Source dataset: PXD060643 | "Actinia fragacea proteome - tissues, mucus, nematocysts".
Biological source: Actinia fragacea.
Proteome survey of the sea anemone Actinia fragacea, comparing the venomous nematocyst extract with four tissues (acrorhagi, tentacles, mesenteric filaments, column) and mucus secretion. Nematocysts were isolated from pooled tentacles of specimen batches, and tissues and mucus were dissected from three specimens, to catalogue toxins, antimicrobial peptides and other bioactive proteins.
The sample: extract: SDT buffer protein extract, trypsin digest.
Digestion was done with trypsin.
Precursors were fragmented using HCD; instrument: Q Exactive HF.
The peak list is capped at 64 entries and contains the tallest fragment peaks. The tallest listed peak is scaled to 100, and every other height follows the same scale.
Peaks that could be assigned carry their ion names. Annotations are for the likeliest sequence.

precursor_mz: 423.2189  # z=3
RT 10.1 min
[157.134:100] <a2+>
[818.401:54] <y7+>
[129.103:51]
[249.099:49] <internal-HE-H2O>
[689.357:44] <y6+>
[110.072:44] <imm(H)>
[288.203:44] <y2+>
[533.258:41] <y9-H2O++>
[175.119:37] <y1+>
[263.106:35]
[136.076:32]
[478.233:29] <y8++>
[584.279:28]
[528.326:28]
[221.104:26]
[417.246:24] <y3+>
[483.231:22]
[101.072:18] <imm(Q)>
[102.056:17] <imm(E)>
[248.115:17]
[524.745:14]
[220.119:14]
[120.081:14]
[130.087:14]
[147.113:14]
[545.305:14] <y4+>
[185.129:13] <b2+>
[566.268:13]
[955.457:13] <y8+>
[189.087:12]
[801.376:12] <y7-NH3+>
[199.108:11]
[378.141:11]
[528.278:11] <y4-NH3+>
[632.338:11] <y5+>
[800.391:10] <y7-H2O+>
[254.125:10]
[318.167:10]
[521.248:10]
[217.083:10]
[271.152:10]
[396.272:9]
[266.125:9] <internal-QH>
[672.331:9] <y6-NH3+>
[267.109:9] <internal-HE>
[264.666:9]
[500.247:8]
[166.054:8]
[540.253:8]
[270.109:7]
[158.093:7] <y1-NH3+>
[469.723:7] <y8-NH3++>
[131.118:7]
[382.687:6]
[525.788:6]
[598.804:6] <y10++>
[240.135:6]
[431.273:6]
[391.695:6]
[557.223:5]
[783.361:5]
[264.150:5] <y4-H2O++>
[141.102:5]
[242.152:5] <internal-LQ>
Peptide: ALQHEGSQELR
Assignment confidence: near certain
Modifications: none
Calculated mass: 1266.6317 Da
Share of listed intensity explained: 56%
Cleavages seen: 10 of 10
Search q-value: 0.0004
Protein: Uncharacterized protein LOC116296430 (LOC116296430, A0A6P8I5P2)
Order not fixed by the main ion series: none